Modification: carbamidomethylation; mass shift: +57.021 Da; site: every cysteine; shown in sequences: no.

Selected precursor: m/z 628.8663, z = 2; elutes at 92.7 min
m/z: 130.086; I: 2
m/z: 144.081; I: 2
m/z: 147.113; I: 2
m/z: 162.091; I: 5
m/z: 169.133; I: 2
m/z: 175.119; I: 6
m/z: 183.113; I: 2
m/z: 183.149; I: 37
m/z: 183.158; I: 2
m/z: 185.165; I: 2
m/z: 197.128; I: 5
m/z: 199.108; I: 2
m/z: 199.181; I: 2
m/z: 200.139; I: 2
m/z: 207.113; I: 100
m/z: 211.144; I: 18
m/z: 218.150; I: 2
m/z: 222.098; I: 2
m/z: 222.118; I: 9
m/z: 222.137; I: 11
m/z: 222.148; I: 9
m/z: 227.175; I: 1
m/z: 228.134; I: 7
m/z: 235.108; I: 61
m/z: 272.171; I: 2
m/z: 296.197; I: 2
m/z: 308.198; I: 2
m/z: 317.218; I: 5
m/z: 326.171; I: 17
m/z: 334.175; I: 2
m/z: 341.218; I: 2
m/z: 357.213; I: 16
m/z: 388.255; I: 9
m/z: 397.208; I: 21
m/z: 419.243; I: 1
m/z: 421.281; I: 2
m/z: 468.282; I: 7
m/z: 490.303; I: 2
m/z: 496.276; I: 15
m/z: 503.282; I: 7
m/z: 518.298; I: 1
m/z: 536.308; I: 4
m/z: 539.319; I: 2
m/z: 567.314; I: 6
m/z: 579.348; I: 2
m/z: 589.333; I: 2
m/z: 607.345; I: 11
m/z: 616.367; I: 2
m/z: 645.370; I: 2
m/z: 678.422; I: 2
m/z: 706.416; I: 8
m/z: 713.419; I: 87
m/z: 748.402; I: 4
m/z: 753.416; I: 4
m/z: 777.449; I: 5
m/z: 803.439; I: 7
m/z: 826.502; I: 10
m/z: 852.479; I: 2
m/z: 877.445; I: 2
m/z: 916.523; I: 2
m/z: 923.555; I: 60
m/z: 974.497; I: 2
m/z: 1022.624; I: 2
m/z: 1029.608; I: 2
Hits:
1. SFVPLPLDAVAK [0.99]
Modifications: none | Formula: C60H97N13O16 | Theoretical neutral mass: 1255.7176 Da | Error: +0.3 ppm | Backbone bonds with an ion: 10 of 11 | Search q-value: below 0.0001 | Precursor neutral mass: 1255.718 Da | Residues whose order the peaks leave open: S1-F2
Labelled peaks: 130.086 is y1-NH3, 147.113 is y1, 169.133 is int VP-CO, 183.149 is int PL-CO, 197.128 is int VP, 200.139 is y2-H2O, 207.113 is a2, 211.144 is int PL, 218.150 is y2, 235.108 is b2, 308.198 is int PLP, 317.218 is y3, 326.171 is int PLD, 334.175 is b3, 357.213 is y7²⁺, 388.255 is y4, 397.208 is int PLDA, 421.281 is int PLPL, 496.276 is int PLDAV, 503.282 is y5, 536.308 is int PLPLD, 567.314 is int PLDAVA, 607.345 is int PLPLDA, 616.367 is y6, 713.419 is y7, 826.502 is y8, 923.555 is y9, 1022.624 is y10
Further peaks fit a co-eluting peptide: LNLLSAVSGLNR, 2+, precursor 628.87. Ions: 175.119 is y1, 228.134 is b2, 341.218 is b3, 645.370 is y6, 803.439 is y8, 916.523 is y9, 1029.608 is y10

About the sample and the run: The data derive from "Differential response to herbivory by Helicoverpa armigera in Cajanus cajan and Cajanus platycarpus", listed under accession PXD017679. The sample was prepared from Cajanus cajan. The digest was prepared with trypsin. Instrument of acquisition: Q Exactive HF.